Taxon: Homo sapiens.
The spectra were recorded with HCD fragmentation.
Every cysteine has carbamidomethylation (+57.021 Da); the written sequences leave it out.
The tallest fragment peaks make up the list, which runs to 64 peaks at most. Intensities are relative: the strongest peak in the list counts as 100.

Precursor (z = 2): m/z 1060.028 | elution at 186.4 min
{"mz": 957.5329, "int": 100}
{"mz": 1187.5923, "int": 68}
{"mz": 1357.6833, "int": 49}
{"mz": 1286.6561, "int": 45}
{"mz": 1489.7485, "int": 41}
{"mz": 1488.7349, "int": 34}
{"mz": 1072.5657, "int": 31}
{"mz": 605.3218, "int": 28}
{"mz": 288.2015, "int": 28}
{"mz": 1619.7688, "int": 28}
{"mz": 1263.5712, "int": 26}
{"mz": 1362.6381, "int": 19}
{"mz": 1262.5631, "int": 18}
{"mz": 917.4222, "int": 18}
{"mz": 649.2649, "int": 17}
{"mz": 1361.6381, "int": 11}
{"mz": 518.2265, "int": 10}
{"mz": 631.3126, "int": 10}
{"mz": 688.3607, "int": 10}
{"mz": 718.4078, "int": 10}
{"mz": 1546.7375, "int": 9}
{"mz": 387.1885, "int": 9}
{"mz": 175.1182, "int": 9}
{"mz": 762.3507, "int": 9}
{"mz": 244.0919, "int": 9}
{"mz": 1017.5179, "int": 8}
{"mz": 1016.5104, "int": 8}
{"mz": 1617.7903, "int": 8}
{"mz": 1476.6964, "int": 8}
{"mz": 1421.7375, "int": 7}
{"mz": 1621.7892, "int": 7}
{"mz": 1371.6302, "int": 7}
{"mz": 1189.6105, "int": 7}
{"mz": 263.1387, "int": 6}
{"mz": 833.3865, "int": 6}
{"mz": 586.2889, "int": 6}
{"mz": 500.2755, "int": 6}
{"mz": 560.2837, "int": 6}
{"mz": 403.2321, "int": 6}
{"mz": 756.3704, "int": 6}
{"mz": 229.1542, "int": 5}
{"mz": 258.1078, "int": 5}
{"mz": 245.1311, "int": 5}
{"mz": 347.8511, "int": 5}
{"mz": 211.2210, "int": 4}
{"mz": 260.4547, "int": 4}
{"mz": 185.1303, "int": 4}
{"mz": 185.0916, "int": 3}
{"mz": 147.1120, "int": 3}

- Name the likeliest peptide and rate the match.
  LASDLMMAVDDPAAITSEIR [0.99]

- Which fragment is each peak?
  175.1182 -> y1 | 288.2015 -> y2 | 605.3218 -> y5 | 718.4078 -> y6 | 957.5329 -> y9 | 1072.5657 -> y10 | 1187.5923 -> y11 | 1286.6561 -> y12 | 1357.6833 -> y13 | 1488.7349 -> y14 | 1619.7688 -> y15 | 185.1303 -> b2 | 387.1885 -> b4 | 500.2755 -> b5 | 631.3126 -> b6 | 762.3507 -> b7 | 833.3865 -> b8 | 245.1311 -> internal-LM | 1489.7485 -> y14 13C

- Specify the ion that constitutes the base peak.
  Assignment for m/z 957.5329: y9, i.e. the last 9 residues (PAAITSEIR), charge 1+.